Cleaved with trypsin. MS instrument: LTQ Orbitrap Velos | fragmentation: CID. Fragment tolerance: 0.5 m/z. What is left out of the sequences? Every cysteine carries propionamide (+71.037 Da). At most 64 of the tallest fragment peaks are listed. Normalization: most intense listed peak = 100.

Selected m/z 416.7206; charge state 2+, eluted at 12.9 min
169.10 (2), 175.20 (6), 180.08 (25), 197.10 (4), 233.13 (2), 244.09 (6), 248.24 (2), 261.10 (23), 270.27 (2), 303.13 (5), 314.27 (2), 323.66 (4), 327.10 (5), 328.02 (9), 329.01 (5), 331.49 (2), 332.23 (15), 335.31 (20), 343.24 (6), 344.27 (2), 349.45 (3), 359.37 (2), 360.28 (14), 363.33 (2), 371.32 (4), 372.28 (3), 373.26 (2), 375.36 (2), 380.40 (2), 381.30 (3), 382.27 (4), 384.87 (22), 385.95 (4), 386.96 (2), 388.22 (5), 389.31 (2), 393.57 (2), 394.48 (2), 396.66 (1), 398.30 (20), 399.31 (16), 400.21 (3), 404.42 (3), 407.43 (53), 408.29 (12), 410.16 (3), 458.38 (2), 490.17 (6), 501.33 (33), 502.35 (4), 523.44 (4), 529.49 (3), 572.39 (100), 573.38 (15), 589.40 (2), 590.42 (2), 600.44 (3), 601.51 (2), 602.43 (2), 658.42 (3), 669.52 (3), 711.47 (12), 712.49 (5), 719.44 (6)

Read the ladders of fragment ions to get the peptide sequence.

A neutral mass of 831.427 Da follows from the precursor at m/z 416.7206 with charge 2+.

y ladder, read from the C-terminal end, beginning with water plus a proton (19.018):
y1 175.20: +156.18 = R
y2 303.13: +127.93 = K/Q
y3 404.42: +101.29 = T
y4 501.33: +96.91 = P
y5 572.39: +71.06 = A
y6 719.44: +147.05 = a mass that would fit F, or M(+15.99)
Subtracting the last y ion from MH+: 112.99 = L/I

b series, read from the N-terminus, starting from a proton (1.007):
b2 261.10: +260.09 = a gap that could be E + M, or F + L/I, or L/I + M(+15.99), or P + Y
b3 332.23: +71.13 = A
b 658.42: +326.19 = a mass that would fit Y + Y
From the end of the b ladder to the whole peptide (MH+, less water): 156.00 = R

Together the steps give L[147.05]APT(K/Q)R, with each open stretch written as its mass. L stands for leucine or isoleucine, which have the same mass.

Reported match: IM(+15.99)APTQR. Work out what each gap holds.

147.05 Da is M(+15.99), whose residues add up to 147.035.
Calculated mass 831.427 Da; observed 831.427 Da.

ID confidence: very strong
Annotated peaks: y1 = 175.20; a2 = 233.13; b2 = 261.10; y2 = 303.13; b3 = 332.23; y6++ = 360.28; y3 = 404.42; p-H2O++ = 407.43; y4 = 501.33; y5 = 572.39; y5 isotope = 573.38; b6 = 658.42; y6 = 719.44